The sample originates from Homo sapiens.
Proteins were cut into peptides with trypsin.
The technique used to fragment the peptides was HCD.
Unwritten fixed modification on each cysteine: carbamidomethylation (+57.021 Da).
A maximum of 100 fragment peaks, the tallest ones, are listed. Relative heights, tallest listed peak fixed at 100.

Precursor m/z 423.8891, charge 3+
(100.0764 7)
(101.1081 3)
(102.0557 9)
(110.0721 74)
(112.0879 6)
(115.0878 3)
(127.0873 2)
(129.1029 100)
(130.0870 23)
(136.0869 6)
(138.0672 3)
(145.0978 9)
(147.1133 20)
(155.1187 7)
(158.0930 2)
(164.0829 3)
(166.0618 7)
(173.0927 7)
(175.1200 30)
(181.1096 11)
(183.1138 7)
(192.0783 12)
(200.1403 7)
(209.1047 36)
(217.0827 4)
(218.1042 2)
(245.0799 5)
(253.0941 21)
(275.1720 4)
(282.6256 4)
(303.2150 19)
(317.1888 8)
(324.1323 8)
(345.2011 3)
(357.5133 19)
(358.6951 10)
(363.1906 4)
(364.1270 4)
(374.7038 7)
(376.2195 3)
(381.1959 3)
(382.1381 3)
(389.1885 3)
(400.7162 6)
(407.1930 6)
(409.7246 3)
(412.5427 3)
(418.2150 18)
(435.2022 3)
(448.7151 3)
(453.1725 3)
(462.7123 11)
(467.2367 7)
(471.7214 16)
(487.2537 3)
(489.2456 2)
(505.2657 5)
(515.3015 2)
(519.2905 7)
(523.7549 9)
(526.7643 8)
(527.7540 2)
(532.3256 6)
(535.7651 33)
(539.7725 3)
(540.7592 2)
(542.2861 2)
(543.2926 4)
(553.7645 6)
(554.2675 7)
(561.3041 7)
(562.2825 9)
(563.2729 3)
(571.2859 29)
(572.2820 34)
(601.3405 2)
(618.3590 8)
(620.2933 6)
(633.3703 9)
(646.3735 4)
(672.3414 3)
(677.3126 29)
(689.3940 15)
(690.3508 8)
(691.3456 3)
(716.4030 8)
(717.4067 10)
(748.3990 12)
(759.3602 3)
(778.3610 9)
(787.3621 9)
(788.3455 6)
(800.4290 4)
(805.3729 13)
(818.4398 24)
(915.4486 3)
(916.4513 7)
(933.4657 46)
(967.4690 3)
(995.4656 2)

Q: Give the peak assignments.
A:
a1 101.11
imm E 102.06
imm H 110.07
imm R-NH3 112.09
y1-H2O 129.10
y1-NH3 130.09
y1 147.11
y3-H2O(2+) 173.09
b2-NH3 183.11
b2 200.14
b4-NH3(2+) 218.10
b5-NH3(2+) 282.63
internal AHD 324.13
y6(2+) 345.20
y9(3+) 357.51
y3 363.19
internal HDE-H2O 364.13
y10(3+) 381.20
internal HDE 382.14
y7-H2O(2+) 400.72
y7(2+) 409.72
precursor-NH3(3+) 418.22
b4-NH3 435.20
internal AHDE 453.17
y8(2+) 467.24
b9-NH3(2+) 489.25
y4 519.29
y9-H2O(2+) 526.76
y9(2+) 535.77
b10-NH3(2+) 553.76
b10-NH3(2+) M+1 554.27
b10(2+) 562.28
y10(2+) 571.29
y5 618.36
y6 689.39
y7-H2O 800.43
y7 818.44
y8-H2O 915.45
y8 933.47

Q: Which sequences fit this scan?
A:
  KAHDEAVRSEK (good, 90%)